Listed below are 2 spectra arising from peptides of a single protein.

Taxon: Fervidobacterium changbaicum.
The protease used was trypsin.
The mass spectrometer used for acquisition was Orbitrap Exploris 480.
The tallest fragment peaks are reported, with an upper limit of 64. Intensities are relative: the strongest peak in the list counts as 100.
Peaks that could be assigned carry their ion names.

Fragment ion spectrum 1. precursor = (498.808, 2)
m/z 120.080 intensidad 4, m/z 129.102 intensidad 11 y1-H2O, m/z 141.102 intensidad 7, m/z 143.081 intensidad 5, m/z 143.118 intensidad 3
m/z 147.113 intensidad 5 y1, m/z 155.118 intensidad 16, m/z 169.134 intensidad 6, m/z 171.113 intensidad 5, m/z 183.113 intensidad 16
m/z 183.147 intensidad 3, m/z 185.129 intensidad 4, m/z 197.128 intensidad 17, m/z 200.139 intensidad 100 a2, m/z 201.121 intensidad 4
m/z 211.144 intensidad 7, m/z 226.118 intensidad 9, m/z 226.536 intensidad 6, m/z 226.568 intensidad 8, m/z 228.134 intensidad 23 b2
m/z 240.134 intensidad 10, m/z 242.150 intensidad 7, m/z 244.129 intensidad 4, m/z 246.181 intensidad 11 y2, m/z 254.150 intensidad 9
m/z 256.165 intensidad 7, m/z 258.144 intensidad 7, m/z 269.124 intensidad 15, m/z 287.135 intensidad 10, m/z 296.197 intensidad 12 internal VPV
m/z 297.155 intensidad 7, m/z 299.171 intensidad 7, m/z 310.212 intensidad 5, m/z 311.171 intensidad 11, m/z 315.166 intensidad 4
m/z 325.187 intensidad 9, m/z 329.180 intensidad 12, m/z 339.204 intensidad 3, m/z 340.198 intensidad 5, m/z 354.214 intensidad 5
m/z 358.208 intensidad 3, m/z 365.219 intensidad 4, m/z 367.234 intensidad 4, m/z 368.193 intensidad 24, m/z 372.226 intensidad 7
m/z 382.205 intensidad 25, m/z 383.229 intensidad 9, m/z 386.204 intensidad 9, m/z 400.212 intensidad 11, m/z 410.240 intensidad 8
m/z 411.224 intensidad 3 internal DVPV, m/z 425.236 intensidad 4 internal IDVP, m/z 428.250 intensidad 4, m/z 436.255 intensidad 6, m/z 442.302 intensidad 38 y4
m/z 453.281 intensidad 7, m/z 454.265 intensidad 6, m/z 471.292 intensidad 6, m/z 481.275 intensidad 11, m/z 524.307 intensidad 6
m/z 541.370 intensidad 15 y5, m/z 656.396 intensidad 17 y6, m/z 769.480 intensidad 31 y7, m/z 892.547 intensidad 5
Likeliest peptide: NIIDVPVVK [0.99]

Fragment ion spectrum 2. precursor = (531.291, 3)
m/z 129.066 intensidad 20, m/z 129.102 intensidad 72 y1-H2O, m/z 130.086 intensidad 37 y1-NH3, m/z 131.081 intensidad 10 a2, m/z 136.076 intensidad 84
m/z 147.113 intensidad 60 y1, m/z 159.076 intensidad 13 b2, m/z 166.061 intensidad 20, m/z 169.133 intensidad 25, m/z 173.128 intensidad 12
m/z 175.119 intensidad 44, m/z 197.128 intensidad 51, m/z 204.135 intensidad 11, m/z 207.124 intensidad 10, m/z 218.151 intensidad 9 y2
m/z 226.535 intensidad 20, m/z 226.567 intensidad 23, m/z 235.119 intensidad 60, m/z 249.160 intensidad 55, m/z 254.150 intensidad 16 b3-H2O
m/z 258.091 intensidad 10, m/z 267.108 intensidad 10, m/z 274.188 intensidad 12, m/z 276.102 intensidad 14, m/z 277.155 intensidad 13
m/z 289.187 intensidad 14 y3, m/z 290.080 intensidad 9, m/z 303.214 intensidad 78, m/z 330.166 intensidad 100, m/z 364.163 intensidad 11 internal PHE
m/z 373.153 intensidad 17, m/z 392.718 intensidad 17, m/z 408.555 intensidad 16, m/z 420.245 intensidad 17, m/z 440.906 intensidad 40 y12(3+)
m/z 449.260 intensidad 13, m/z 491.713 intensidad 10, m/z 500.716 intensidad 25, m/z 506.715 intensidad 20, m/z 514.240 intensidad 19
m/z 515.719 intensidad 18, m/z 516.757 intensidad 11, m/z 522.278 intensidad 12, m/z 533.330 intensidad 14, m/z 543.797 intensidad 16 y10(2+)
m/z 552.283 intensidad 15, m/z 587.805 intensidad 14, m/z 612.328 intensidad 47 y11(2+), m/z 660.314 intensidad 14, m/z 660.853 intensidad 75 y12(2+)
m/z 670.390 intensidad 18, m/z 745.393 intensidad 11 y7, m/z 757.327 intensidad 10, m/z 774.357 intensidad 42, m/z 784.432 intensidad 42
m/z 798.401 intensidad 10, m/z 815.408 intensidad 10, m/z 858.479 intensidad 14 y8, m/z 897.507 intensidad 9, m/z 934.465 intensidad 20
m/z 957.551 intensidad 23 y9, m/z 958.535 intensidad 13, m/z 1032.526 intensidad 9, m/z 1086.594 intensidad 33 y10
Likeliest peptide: GTIPHEVIGRQDAAK [0.99]

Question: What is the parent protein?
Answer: Small ribosomal subunit protein uS5 (rpsE, A0ABX5QRI3).

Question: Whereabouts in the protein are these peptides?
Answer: NIIDVPVVK (74-82), GTIPHEVIGRQDAAK (83-97).

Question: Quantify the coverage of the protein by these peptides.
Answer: The protein has 176 residues and they cover 24 of them (14%).